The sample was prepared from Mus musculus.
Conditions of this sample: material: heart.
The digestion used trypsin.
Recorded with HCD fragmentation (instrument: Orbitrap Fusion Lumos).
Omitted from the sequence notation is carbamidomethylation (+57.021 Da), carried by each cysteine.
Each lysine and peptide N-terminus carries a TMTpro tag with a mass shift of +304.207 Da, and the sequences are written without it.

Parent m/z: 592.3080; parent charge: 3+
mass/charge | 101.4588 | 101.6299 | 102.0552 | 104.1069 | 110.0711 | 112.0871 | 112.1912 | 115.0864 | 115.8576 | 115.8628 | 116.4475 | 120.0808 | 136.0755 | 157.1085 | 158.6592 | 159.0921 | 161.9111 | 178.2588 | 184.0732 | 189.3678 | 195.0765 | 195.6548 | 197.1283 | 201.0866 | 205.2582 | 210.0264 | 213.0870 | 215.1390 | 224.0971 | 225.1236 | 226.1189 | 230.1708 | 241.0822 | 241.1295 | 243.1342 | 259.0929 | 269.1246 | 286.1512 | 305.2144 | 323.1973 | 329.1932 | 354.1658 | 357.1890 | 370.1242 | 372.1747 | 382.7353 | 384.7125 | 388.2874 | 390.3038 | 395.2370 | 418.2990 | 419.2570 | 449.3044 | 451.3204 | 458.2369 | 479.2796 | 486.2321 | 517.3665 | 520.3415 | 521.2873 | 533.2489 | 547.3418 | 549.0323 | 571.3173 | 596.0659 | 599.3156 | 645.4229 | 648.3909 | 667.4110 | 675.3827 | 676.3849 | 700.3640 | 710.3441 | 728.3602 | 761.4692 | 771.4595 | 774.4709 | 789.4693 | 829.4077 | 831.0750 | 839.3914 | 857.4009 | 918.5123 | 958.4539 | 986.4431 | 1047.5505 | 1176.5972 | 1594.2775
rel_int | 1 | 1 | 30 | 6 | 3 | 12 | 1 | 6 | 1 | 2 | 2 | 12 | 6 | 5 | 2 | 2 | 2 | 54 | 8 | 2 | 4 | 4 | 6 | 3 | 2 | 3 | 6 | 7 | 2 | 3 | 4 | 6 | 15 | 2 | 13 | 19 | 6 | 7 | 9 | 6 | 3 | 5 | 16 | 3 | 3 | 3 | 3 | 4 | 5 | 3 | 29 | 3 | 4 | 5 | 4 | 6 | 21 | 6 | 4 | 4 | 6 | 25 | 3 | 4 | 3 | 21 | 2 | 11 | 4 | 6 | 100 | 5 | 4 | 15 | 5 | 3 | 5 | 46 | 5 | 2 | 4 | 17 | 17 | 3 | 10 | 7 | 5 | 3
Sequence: IEELEEEIEAE[Dehydrated]R (very weak); IEELEEELEAE[Dehydrated]R (very weak)
The sequence fits with Ile and with Leu.
Precursor neutral mass: 1773.902 Da
Peak labels for the first candidate: 102.0552: Imm-E, 112.0871: Imm-R-NH3, 157.1085: y1-H2O, 201.0866: internal EA, 215.1390: internal EL-CO, 225.1236: internal EL-H2O, 241.0822: internal EE-H2O, 243.1342: internal EL, 259.0929: internal EE, 269.1246: y2-NH3, 286.1512: y2, 305.2144: intact tag, 354.1658: internal EEL-H2O, 357.1890: y3, 372.1747: internal EEL, 390.3038: a1, 418.2990: b1, 486.2321: y4, 547.3418: b2, 599.3156: y5, 648.3909: a3, 676.3849: b3, 710.3441: y6-H2O, 728.3602: y6, 761.4692: a4, 771.4595: b4-H2O, 789.4693: b4, 839.3914: y7-H2O, 857.4009: y7, 918.5123: b5, 986.4431: y8, 1047.5505: b6, 1176.5972: b7